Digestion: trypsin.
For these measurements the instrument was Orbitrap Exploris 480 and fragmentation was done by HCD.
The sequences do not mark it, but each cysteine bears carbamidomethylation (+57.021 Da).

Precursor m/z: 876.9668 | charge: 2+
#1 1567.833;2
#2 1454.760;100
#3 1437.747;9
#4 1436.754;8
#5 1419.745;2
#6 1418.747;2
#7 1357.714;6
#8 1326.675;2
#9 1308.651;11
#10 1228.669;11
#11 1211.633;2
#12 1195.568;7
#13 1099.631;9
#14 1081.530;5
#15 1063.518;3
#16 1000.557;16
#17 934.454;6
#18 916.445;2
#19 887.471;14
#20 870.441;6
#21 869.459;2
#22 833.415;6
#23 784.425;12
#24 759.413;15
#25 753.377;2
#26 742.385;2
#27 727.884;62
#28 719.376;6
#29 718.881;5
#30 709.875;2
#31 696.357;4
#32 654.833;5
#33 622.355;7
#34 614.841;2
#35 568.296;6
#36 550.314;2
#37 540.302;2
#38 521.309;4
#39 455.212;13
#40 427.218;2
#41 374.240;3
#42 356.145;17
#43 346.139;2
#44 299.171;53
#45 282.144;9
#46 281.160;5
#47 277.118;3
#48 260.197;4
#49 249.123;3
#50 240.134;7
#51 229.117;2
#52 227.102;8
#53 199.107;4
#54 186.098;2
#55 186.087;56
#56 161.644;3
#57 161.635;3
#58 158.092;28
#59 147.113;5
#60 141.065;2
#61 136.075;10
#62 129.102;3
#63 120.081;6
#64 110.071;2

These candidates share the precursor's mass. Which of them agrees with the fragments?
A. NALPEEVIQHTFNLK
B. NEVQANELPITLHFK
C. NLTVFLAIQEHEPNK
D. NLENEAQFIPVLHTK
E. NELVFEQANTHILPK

Answer A: NALPEEVIQHTFNLK.

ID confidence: high, 99%
Marked peaks: 147.113 (y1) | 260.197 (y2) | 374.240 (y3) | 521.309 (y4) | 622.355 (y5) | 759.413 (y6) | 887.471 (y7) | 1000.557 (y8) | 1099.631 (y9) | 550.314 (y9 2+) | 1228.669 (y10) | 614.841 (y10 2+) | 1357.714 (y11) | 1454.760 (y12) | 727.884 (y12 2+) | 1567.833 (y13) | 784.425 (y13 2+) | 186.087 (b2) | 299.171 (b3) | 753.377 (b7) | 129.102 (y1-H2O) | 742.385 (y6-NH3) | 869.459 (y7-H2O) | 870.441 (y7-NH3) | 1211.633 (y10-NH3) | 1436.754 (y12-H2O) | 1437.747 (y12-NH3) | 718.881 (y12-H2O 2+) | 719.376 (y12-NH3 2+) | 281.160 (b3-H2O) | 282.144 (b3-NH3) | 158.092 (a2) | 199.107 (internal PE-CO) | 227.102 (internal PE) | 229.117 (internal EV) | 249.123 (internal TF) | 356.145 (internal PEE) | 455.212 (internal PEEV) | 568.296 (internal PEEVI) | 696.357 (internal PEEVIQ) | 110.071 (Imm-H) | 120.081 (Imm-F)